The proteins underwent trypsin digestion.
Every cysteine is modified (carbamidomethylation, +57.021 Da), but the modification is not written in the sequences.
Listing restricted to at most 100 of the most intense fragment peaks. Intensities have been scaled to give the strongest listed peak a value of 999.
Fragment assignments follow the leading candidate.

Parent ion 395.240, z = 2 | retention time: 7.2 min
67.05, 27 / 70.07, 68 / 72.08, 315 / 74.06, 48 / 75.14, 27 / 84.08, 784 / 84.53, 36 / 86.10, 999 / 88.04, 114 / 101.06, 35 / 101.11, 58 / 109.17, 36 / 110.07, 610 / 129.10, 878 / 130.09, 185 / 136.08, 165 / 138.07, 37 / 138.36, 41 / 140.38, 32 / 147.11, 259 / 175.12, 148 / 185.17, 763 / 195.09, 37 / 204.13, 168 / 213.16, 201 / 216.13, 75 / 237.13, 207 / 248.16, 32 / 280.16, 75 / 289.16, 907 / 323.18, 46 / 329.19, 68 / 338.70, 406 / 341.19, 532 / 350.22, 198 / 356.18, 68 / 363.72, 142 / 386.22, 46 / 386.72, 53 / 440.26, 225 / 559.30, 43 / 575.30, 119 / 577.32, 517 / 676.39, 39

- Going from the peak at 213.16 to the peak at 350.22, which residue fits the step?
  The gap equals 137.06 and corresponds to histidine (H), which has a residue mass of 137.06.

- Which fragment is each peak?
  147.11	y1 +K
204.13	y2 +G
341.19	y3 +H
440.26	y4 +V
577.32	y5 +H
289.16	y5(2+)
676.39	y6 +V
338.70	y6(2+)
213.16	b2 +IV
350.22	b3 +H
129.10	y1-H2O
130.09	y1-NH3
323.18	y3-H2O
185.17	a2
195.09	HG internal
237.13	VH internal
72.08	imm V
84.08	imm K-NH3
86.10	imm L/I
101.11	imm K
110.07	imm H

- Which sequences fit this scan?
  IVHVHGK
Chance of being right: 99%
Other contenders: none found

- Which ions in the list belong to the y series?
  y1, y2, y3, y4, y5 and y6.

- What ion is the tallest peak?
  At m/z 86.10 the ion is imm L/I, which denotes the immonium ion of leucine or isoleucine.

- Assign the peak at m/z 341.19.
  m/z 341.19 represents y3, namely the last 3 residues (HGK), charge 1+.